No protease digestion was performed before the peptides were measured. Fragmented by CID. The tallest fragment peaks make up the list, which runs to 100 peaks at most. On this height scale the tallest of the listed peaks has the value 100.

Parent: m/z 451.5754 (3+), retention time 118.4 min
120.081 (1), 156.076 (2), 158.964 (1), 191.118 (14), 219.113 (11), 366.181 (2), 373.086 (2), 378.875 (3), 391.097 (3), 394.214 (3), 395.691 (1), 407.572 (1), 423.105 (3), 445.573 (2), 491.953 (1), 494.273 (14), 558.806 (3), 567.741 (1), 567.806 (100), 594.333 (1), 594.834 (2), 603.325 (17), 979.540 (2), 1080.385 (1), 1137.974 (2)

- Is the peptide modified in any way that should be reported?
  No modification to report.

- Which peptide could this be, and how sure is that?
  FAFSLYRQLAH
Certainty: very strong, 99%

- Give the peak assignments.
    120.08 immonium F
  156.08 y1
  191.12 a2
  219.11 b2
  366.18 b3
  378.88 y9 3+
  394.21 y6 2+
  445.57 precursor-H2O 3+
  494.27 y8 2+
  558.81 y9-H2O 2+
  567.81 y9 2+
  603.33 y10 2+